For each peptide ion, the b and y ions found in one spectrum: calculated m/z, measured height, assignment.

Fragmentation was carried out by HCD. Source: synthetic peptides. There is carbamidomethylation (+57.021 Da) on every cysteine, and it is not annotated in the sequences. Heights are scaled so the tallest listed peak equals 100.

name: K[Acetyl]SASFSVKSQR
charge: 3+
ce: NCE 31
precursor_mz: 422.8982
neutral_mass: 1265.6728
ions:
  - mz: 518.305
    intensity: 100
    annotation: "y4"
  - mz: 704.405
    intensity: 95
    annotation: "y6"
  - mz: 548.791
    intensity: 85
    annotation: "y10++"
  - mz: 390.210
    intensity: 75
    annotation: "y3"
  - mz: 469.756
    intensity: 68
    annotation: "y8++"
  - mz: 505.275
    intensity: 52
    annotation: "y9++"
  - mz: 617.373
    intensity: 45
    annotation: "y5"
  - mz: 426.240
    intensity: 38
    annotation: "y7++"
  - mz: 851.473
    intensity: 31
    annotation: "y7"
  - mz: 938.505
    intensity: 29
    annotation: "y8"
  - mz: 352.706
    intensity: 24
    annotation: "y6++"
  - mz: 175.119
    intensity: 19
    annotation: "y1"
  - mz: 258.145
    intensity: 13
    annotation: "b2"
  - mz: 259.656
    intensity: 10
    annotation: "y4++"
  - mz: 303.178
    intensity: 8
    annotation: "y2"
  - mz: 309.190
    intensity: 6
    annotation: "y5++"
  - mz: 329.182
    intensity: 6
    annotation: "b3"
  - mz: 416.214
    intensity: 3
    annotation: "b4"
  - mz: 650.314
    intensity: 2
    annotation: "b6"

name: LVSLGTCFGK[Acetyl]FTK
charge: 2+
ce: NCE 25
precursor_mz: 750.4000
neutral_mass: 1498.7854
ions:
  - mz: 1087.524
    intensity: 100
    annotation: "y9"
  - mz: 1287.640
    intensity: 65
    annotation: "y11"
  - mz: 644.324
    intensity: 62
    annotation: "y11++"
  - mz: 213.160
    intensity: 38
    annotation: "b2"
  - mz: 300.192
    intensity: 28
    annotation: "b3"
  - mz: 929.455
    intensity: 27
    annotation: "y7"
  - mz: 1030.503
    intensity: 27
    annotation: "y8"
  - mz: 1200.608
    intensity: 19
    annotation: "y10"
  - mz: 769.424
    intensity: 18
    annotation: "y6"
  - mz: 600.808
    intensity: 17
    annotation: "y10++"
  - mz: 622.356
    intensity: 17
    annotation: "y5"
  - mz: 544.266
    intensity: 11
    annotation: "y9++"
  - mz: 248.160
    intensity: 8
    annotation: "y2"
  - mz: 395.229
    intensity: 8
    annotation: "y3"
  - mz: 693.858
    intensity: 8
    annotation: "y12++"
  - mz: 147.113
    intensity: 5
    annotation: "y1"
  - mz: 413.276
    intensity: 4
    annotation: "b4"
  - mz: 470.297
    intensity: 4
    annotation: "b5"
  - mz: 565.334
    intensity: 4
    annotation: "y4"
  - mz: 465.231
    intensity: 3
    annotation: "y7++"
  - mz: 515.755
    intensity: 3
    annotation: "y8++"
  - mz: 1105.571
    intensity: 3
    annotation: "b10"
  - mz: 571.345
    intensity: 2
    annotation: "b6"
  - mz: 1252.639
    intensity: 2
    annotation: "b11"
  - mz: 626.823
    intensity: 1
    annotation: "b11++"
  - mz: 878.444
    intensity: 1
    annotation: "b8"
  - mz: 1353.687
    intensity: 1
    annotation: "b12"
  - mz: 1386.709
    intensity: 1
    annotation: "y12"

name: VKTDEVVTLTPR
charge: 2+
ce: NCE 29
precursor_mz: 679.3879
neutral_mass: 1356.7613
ions:
  - mz: 1130.605
    intensity: 100
    annotation: "y10"
  - mz: 629.854
    intensity: 40
    annotation: "y11++"
  - mz: 228.171
    intensity: 36
    annotation: "b2"
  - mz: 686.420
    intensity: 29
    annotation: "y6"
  - mz: 1029.557
    intensity: 24
    annotation: "y9"
  - mz: 587.351
    intensity: 21
    annotation: "y5"
  - mz: 785.488
    intensity: 19
    annotation: "y7"
  - mz: 914.531
    intensity: 16
    annotation: "y8"
  - mz: 672.356
    intensity: 12
    annotation: "b6"
  - mz: 373.219
    intensity: 11
    annotation: "y3"
  - mz: 272.172
    intensity: 8
    annotation: "y2"
  - mz: 444.245
    intensity: 7
    annotation: "b4"
  - mz: 573.288
    intensity: 7
    annotation: "b5"
  - mz: 329.218
    intensity: 6
    annotation: "b3"
  - mz: 771.425
    intensity: 6
    annotation: "b7"
  - mz: 486.303
    intensity: 5
    annotation: "y4"
  - mz: 1086.604
    intensity: 5
    annotation: "b10"
  - mz: 985.556
    intensity: 4
    annotation: "b9"
  - mz: 872.472
    intensity: 2
    annotation: "b8"
  - mz: 175.119
    intensity: 1
    annotation: "y1"

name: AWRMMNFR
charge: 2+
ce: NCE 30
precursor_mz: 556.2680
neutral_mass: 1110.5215
ions:
  - mz: 175.119
    intensity: 100
    annotation: "y1"
  - mz: 698.311
    intensity: 94
    annotation: "y5"
  - mz: 258.124
    intensity: 48
    annotation: "b2"
  - mz: 790.349
    intensity: 37
    annotation: "b6"
  - mz: 937.417
    intensity: 36
    annotation: "b7"
  - mz: 567.271
    intensity: 25
    annotation: "y4"
  - mz: 414.225
    intensity: 22
    annotation: "b3"
  - mz: 436.230
    intensity: 18
    annotation: "y3"
  - mz: 520.750
    intensity: 16
    annotation: "y7++"
  - mz: 676.306
    intensity: 16
    annotation: "b5"
  - mz: 427.710
    intensity: 12
    annotation: "y6++"

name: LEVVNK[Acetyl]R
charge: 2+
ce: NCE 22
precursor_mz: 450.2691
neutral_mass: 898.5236
ions:
  - mz: 393.727
    intensity: 100
    annotation: "y6++"
  - mz: 345.224
    intensity: 59
    annotation: "y2"
  - mz: 175.119
    intensity: 45
    annotation: "y1"
  - mz: 786.447
    intensity: 40
    annotation: "y6"
  - mz: 441.271
    intensity: 31
    annotation: "b4"
  - mz: 657.404
    intensity: 28
    annotation: "y5"
  - mz: 243.134
    intensity: 21
    annotation: "b2"
  - mz: 558.336
    intensity: 17
    annotation: "y4"
  - mz: 329.206
    intensity: 11
    annotation: "y5++"
  - mz: 725.419
    intensity: 9
    annotation: "b6"

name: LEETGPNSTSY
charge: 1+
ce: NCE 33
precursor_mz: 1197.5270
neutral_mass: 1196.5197
ions:
  - mz: 668.289
    intensity: 100
    annotation: "y6"
  - mz: 725.310
    intensity: 45
    annotation: "y7"
  - mz: 243.134
    intensity: 20
    annotation: "b2"
  - mz: 826.358
    intensity: 19
    annotation: "y8"
  - mz: 372.177
    intensity: 13
    annotation: "b3"
  - mz: 741.341
    intensity: 13
    annotation: "b7"
  - mz: 828.373
    intensity: 12
    annotation: "b8"
  - mz: 530.246
    intensity: 9
    annotation: "b5"
  - mz: 473.224
    intensity: 7
    annotation: "b4"
  - mz: 929.421
    intensity: 5
    annotation: "b9"
  - mz: 955.400
    intensity: 5
    annotation: "y9"

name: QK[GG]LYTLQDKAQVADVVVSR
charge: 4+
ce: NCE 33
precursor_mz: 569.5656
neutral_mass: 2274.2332
ions:
  - mz: 460.288
    intensity: 100
    annotation: "y4"
  - mz: 361.219
    intensity: 86
    annotation: "y3"
  - mz: 674.383
    intensity: 78
    annotation: "y6"
  - mz: 559.356
    intensity: 35
    annotation: "y5"
  - mz: 745.420
    intensity: 29
    annotation: "y7"
  - mz: 262.151
    intensity: 23
    annotation: "y2"
  - mz: 707.886
    intensity: 22
    annotation: "y13++"
  - mz: 175.119
    intensity: 16
    annotation: "y1"
  - mz: 716.383
    intensity: 16
    annotation: "b11++"
  - mz: 748.399
    intensity: 16
    annotation: "b5"
  - mz: 643.857
    intensity: 13
    annotation: "y12++"
  - mz: 844.489
    intensity: 13
    annotation: "y8"
  - mz: 858.949
    intensity: 11
    annotation: "b14++"
  - mz: 652.354
    intensity: 9
    annotation: "b10++"
  - mz: 972.547
    intensity: 8
    annotation: "y9"
  - mz: 371.204
    intensity: 7
    annotation: "b2"
  - mz: 484.288
    intensity: 7
    annotation: "b3"
  - mz: 765.917
    intensity: 6
    annotation: "b12++"
  - mz: 861.483
    intensity: 6
    annotation: "b6"
  - mz: 908.484
    intensity: 6
    annotation: "b15++"
  - mz: 1043.584
    intensity: 6
    annotation: "y10"
  - mz: 230.648
    intensity: 5
    annotation: "y4++"
  - mz: 647.351
    intensity: 5
    annotation: "b4"
  - mz: 1104.568
    intensity: 5
    annotation: "b8"
  - mz: 586.343
    intensity: 4
    annotation: "y11++"

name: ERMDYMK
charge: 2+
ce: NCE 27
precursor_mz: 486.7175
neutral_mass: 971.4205
ions:
  - mz: 826.322
    intensity: 100
    annotation: "b6"
  - mz: 532.218
    intensity: 82
    annotation: "b4"
  - mz: 695.282
    intensity: 81
    annotation: "b5"
  - mz: 147.113
    intensity: 69
    annotation: "y1"
  - mz: 441.217
    intensity: 42
    annotation: "y3"
  - mz: 422.196
    intensity: 27
    annotation: "y6++"
  - mz: 278.153
    intensity: 17
    annotation: "y2"
  - mz: 687.284
    intensity: 5
    annotation: "y5"
  - mz: 286.151
    intensity: 2
    annotation: "b2"

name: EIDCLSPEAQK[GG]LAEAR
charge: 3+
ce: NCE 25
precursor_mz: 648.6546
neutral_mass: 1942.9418
ions:
  - mz: 613.828
    intensity: 100
    annotation: "y10++"
  - mz: 657.344
    intensity: 95
    annotation: "y11++"
  - mz: 851.415
    intensity: 39
    annotation: "y14++"
  - mz: 713.886
    intensity: 23
    annotation: "y12++"
  - mz: 446.236
    intensity: 18
    annotation: "y4"
  - mz: 559.320
    intensity: 17
    annotation: "y5"
  - mz: 793.901
    intensity: 14
    annotation: "y13++"
  - mz: 1226.649
    intensity: 10
    annotation: "y10"
  - mz: 243.134
    intensity: 9
    annotation: "b2"
  - mz: 246.156
    intensity: 9
    annotation: "y2"
  - mz: 375.199
    intensity: 8
    annotation: "y3"
  - mz: 500.780
    intensity: 8
    annotation: "y8++"
  - mz: 801.458
    intensity: 8
    annotation: "y6"
  - mz: 401.233
    intensity: 7
    annotation: "y6++"
  - mz: 929.516
    intensity: 5
    annotation: "y7"
  - mz: 1000.553
    intensity: 5
    annotation: "y8"
  - mz: 465.262
    intensity: 4
    annotation: "y7++"
  - mz: 175.119
    intensity: 3
    annotation: "y1"
  - mz: 518.192
    intensity: 3
    annotation: "b4"
  - mz: 565.302
    intensity: 3
    annotation: "y9++"
  - mz: 631.276
    intensity: 3
    annotation: "b5"
  - mz: 718.308
    intensity: 3
    annotation: "b6"
  - mz: 1313.681
    intensity: 3
    annotation: "y11"
  - mz: 358.161
    intensity: 2
    annotation: "b3"
  - mz: 785.383
    intensity: 2
    annotation: "b13++"
  - mz: 1129.596
    intensity: 2
    annotation: "y9"
  - mz: 1143.499
    intensity: 1
    annotation: "b10"

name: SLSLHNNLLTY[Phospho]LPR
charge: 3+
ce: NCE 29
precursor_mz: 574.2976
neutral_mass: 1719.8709
ions:
  - mz: 729.333
    intensity: 100
    annotation: "y5"
  - mz: 842.417
    intensity: 45
    annotation: "y6"
  - mz: 766.384
    intensity: 31
    annotation: "b7"
  - mz: 879.468
    intensity: 29
    annotation: "b8"
  - mz: 628.285
    intensity: 24
    annotation: "y4"
  - mz: 760.885
    intensity: 19
    annotation: "y12++"
  - mz: 365.170
    intensity: 13
    annotation: "y5++"
  - mz: 201.123
    intensity: 12
    annotation: "b2"
  - mz: 272.172
    intensity: 9
    annotation: "y2"
  - mz: 660.827
    intensity: 8
    annotation: "y10++"
  - mz: 385.256
    intensity: 6
    annotation: "y3"
  - mz: 421.712
    intensity: 6
    annotation: "y6++"
  - mz: 440.238
    intensity: 5
    annotation: "b8++"
  - mz: 992.552
    intensity: 4
    annotation: "b9"
  - mz: 1183.587
    intensity: 4
    annotation: "y9"
  - mz: 383.696
    intensity: 3
    annotation: "b7++"
  - mz: 175.119
    intensity: 2
    annotation: "y1"
  - mz: 717.369
    intensity: 2
    annotation: "y11++"
  - mz: 955.501
    intensity: 2
    annotation: "y7"
  - mz: 288.155
    intensity: 1
    annotation: "b3"
  - mz: 538.298
    intensity: 1
    annotation: "b5"

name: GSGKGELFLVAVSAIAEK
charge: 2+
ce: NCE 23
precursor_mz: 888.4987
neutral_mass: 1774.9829
ions:
  - mz: 889.478
    intensity: 100
    annotation: "b9"
  - mz: 788.451
    intensity: 17
    annotation: "y8"
  - mz: 629.325
    intensity: 14
    annotation: "b7"
  - mz: 1147.672
    intensity: 14
    annotation: "y11"
  - mz: 1000.604
    intensity: 13
    annotation: "y10"
  - mz: 1446.820
    intensity: 13
    annotation: "y14"
  - mz: 887.520
    intensity: 12
    annotation: "y9"
  - mz: 988.546
    intensity: 10
    annotation: "b10"
  - mz: 1260.756
    intensity: 9
    annotation: "y12"
  - mz: 618.346
    intensity: 8
    annotation: "y6"
  - mz: 776.394
    intensity: 8
    annotation: "b8"
  - mz: 347.193
    intensity: 7
    annotation: "y3"
  - mz: 516.241
    intensity: 7
    annotation: "b6"
  - mz: 717.414
    intensity: 6
    annotation: "y7"
  - mz: 816.472
    intensity: 6
    annotation: "y16++"
  - mz: 1158.652
    intensity: 6
    annotation: "b12"
  - mz: 1059.583
    intensity: 5
    annotation: "b11"
  - mz: 147.113
    intensity: 4
    annotation: "y1"
  - mz: 330.177
    intensity: 4
    annotation: "b4"
  - mz: 787.961
    intensity: 4
    annotation: "y15++"
  - mz: 276.155
    intensity: 3
    annotation: "y2"
  - mz: 387.199
    intensity: 3
    annotation: "b5"
  - mz: 531.314
    intensity: 3
    annotation: "y5"
  - mz: 1389.799
    intensity: 3
    annotation: "y13"
  - mz: 1429.805
    intensity: 3
    annotation: "b15"
  - mz: 460.277
    intensity: 2
    annotation: "y4"
  - mz: 815.446
    intensity: 2
    annotation: "b17++"
  - mz: 859.988
    intensity: 2
    annotation: "y17++"
  - mz: 1500.842
    intensity: 2
    annotation: "b16"
  - mz: 1629.885
    intensity: 2
    annotation: "b17"
  - mz: 1316.721
    intensity: 1
    annotation: "b14"

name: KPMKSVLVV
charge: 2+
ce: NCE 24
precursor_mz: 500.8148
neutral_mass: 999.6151
ions:
  - mz: 442.275
    intensity: 100
    annotation: "b8++"
  - mz: 784.475
    intensity: 32
    annotation: "b7"
  - mz: 872.527
    intensity: 23
    annotation: "y8"
  - mz: 217.155
    intensity: 22
    annotation: "y2"
  - mz: 883.543
    intensity: 14
    annotation: "b8"
  - mz: 392.741
    intensity: 13
    annotation: "b7++"
  - mz: 671.391
    intensity: 11
    annotation: "b6"
  - mz: 118.086
    intensity: 7
    annotation: "y1"
  - mz: 357.195
    intensity: 4
    annotation: "b3"
  - mz: 436.767
    intensity: 4
    annotation: "y8++"
  - mz: 226.155
    intensity: 3
    annotation: "b2"
  - mz: 485.290
    intensity: 3
    annotation: "b4"
  - mz: 775.475
    intensity: 3
    annotation: "y7"